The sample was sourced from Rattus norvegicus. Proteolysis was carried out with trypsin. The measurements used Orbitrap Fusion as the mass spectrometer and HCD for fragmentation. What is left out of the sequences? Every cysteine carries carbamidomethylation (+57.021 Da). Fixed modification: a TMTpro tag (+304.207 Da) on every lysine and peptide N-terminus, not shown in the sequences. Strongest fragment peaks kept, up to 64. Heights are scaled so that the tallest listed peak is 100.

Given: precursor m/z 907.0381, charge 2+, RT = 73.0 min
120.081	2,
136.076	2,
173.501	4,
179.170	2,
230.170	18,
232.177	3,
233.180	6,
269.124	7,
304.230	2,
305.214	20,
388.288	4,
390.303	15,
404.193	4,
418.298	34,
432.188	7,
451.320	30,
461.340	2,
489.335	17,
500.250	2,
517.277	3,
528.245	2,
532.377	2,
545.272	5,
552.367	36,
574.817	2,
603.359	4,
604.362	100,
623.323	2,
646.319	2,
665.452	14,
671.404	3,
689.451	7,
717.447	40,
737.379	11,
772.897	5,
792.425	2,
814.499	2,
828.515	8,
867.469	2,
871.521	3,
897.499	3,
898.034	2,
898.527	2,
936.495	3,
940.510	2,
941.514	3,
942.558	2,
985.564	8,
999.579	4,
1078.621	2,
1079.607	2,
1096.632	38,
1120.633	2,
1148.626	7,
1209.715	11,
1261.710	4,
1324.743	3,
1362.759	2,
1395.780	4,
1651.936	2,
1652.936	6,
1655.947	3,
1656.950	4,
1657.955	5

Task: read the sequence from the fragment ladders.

Given a precursor m/z of 907.0381 and a charge of 2+, the neutral mass equals 1812.062 Da.

Take water plus a proton (19.018) as the start and read the y series from the C-terminus:
y1 451.320: +432.302 = K(+304.21)
y2 552.367: +101.047 = T
y3 665.452: +113.085 = L/I
y4 828.515: +163.063 = Y
y5 942.558: +114.043 = N
y6 999.579: +57.021 = G
y7 1096.632: +97.053 = P
y8 1209.715: +113.083 = L/I
y9 1324.743: +115.028 = D
y10 1395.780: +71.037 = A
From the final y ion to the whole peptide (MH+): 417.29 = L/I with the terminal +304.21

b series from the N-terminal end, starting value H+ (1.007):
b1 418.298: +417.291 = L/I with the terminal +304.21
b2 489.335: +71.037 = A
b3 604.362: +115.027 = D
b4 717.447: +113.085 = L/I
b5 814.499: +97.052 = P
b6 871.521: +57.022 = G
b7 985.564: +114.043 = N
b8 1148.626: +163.062 = Y
b9 1261.710: +113.084 = L/I
b10 1362.759: +101.049 = T
The whole peptide (MH+ - H2O) lies 432.30 above the last b ion, matching K(+304.21)

The matching sequence is LADLPGNYITK, which has a calculated mass of 1812.064 Da. The steps do not tell L from I, so the letters chosen there are not shown by the ladders.

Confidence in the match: 99%
Ions assigned: imm(Y) = 136.076; internal-PGN = 269.124; tag ion = 305.214; a1 = 390.303; b1 = 418.298; internal-PGNY = 432.188; y1 = 451.320; a2 = 461.340; b2 = 489.335; internal-PGNYI = 545.272; y2 = 552.367; b3 = 604.362; internal-PGNYIT = 646.319; y3 = 665.452; a4 = 689.451; b4 = 717.447; b5 = 814.499; y4 = 828.515; b6 = 871.521; parent-H2O++ = 898.034; parent-NH3++ = 898.527; y5 = 942.558; b7 = 985.564; y6 = 999.579; y7-H2O = 1078.621; y7-NH3 = 1079.607; y7 = 1096.632; a8 = 1120.633; b8 = 1148.626; y8 = 1209.715; b9 = 1261.710; y9 = 1324.743; b10 = 1362.759; y10 = 1395.780